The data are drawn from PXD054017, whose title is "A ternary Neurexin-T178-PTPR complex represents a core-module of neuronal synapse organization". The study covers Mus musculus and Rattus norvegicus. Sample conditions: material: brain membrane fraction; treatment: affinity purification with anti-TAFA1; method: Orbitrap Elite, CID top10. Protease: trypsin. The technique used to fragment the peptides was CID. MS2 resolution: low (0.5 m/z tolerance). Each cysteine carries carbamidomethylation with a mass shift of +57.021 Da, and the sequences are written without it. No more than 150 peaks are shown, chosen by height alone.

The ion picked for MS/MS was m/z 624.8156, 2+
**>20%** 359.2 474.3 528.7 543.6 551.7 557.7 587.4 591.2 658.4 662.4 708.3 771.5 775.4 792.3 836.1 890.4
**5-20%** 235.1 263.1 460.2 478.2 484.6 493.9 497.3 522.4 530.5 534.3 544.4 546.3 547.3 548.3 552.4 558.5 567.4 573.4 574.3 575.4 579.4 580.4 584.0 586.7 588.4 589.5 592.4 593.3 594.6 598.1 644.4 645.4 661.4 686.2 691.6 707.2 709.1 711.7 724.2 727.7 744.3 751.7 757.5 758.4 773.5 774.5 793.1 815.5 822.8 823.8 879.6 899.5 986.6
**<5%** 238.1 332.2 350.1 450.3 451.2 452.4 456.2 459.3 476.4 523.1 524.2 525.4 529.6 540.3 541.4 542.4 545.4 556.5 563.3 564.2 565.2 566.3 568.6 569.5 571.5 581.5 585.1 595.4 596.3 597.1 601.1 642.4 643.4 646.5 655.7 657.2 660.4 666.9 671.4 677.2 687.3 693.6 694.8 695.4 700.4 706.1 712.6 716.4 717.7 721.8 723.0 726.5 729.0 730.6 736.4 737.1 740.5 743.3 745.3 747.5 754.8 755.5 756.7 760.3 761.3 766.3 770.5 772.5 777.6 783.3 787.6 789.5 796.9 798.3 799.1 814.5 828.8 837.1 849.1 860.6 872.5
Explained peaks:
  235.1 a2
  263.1 b2
  332.2 b3-H2O
  350.1 b3
  359.2 y3
  460.2 b4-H2O
  474.3 y4
  478.2 b4
  493.9 y9++
  573.4 b5-H2O
  587.4 y5
  588.4 y5 M+1
  591.2 b5
  592.4 b5 M+1
  644.4 b6-H2O
  658.4 y6
  662.4 b6
  757.5 b7-H2O
  771.5 y7
  772.5 y7 M+1
  775.4 b7
  890.4 b8
  899.5 y8
  986.6 y9
Possible identities:
1) DFSQLALDPSR	confident
Modifications: none
Theoretical neutral mass: 1247.6146 Da
Mass error: +1.6 ppm
Explained intensity: 44%
Backbone bonds with an ion: 7 of 10
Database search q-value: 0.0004
Residues the ladder does not order: D1-F2, P9-R11